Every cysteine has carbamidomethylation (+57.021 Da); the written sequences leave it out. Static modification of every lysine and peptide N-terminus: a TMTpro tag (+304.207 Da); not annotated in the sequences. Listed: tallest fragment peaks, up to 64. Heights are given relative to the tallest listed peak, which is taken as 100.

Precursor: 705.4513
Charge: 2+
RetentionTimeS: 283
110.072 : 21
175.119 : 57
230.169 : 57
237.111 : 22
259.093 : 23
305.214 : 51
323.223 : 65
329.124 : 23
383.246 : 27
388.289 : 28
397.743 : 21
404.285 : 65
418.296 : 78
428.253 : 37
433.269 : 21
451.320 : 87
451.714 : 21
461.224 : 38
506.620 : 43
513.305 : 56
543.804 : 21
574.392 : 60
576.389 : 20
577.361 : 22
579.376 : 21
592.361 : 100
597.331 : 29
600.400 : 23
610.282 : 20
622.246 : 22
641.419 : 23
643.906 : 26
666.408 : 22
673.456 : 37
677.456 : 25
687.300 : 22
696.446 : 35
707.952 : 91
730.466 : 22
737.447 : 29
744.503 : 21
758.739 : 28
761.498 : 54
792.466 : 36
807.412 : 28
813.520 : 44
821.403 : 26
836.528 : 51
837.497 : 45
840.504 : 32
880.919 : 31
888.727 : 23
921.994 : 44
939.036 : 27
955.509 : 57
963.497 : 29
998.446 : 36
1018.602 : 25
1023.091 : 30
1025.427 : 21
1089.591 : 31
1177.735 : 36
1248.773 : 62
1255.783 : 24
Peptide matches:
- VGLVASQK [firm]
Formula: C51[13C]14H114N12[15N]4O17 | Protein match: Lysosomal acid glucosylceramidase (GBA1, P04062) | Taxon: Homo sapiens | Stretches of unproven order: G2-L3
Identified fragments:
451.320 y1
579.376 y2
666.408 y3
737.447 y4
836.528 y5
404.285 b1
574.392 b3
673.456 b4
744.503 b5
813.520 b6-H2O
696.446 p-H2O++
305.214 tag ion

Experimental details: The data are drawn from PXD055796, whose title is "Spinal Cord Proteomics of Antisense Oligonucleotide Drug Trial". Sample source (organism): Homo sapiens. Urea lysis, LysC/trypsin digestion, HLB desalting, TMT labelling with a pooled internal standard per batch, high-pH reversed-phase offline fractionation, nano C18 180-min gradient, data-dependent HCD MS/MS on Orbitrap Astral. Sample details: run type: fraction series; material: spinal cord tissue; extract: high-pH reversed-phase peptide fraction; fraction: 23. Enzymatic digestion was performed using trypsin. Instrument: Orbitrap Astral; fragmentation: HCD.